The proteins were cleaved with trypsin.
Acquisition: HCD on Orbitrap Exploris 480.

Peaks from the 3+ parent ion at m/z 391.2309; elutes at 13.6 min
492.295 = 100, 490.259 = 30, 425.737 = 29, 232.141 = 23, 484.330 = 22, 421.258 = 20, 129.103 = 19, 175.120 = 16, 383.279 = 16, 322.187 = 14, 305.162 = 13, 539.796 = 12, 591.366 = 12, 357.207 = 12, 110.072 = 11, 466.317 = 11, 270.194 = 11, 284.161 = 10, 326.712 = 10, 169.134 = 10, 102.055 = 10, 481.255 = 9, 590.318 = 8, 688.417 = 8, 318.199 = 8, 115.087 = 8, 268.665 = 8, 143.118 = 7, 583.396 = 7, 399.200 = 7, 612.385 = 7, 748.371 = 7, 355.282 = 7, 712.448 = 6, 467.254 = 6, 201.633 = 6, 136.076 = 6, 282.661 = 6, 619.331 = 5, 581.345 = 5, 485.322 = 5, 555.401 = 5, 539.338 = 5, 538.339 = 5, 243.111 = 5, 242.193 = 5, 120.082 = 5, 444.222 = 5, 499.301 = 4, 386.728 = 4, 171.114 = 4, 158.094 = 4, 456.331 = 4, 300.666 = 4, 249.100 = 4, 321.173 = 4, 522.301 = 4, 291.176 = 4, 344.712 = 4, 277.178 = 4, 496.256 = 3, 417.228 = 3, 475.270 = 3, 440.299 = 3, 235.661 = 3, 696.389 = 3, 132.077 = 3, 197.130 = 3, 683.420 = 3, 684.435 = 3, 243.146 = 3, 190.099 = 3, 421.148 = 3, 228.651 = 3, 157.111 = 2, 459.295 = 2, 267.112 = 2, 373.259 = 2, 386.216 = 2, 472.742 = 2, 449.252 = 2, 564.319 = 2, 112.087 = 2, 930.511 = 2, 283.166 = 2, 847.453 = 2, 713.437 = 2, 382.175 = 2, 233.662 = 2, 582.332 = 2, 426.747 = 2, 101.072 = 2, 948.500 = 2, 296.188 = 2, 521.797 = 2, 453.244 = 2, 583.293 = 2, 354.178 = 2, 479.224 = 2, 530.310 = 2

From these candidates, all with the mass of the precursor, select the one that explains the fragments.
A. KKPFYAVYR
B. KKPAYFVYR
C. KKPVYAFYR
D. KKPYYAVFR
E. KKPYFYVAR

D, KKPYYAVFR.

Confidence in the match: 90%
Annotated peaks: 112.087 is imm(R-NH3); 120.082 is imm(F); 129.103 is b2^2+; 136.076 is imm(Y); 157.111 is y1-H2O; 158.094 is y1-NH3; 175.120 is y1; 305.162 is y2-NH3; 322.187 is y2; 421.258 is y3; 475.270 is y4-NH3; 492.295 is y4; 499.301 is b4-H2O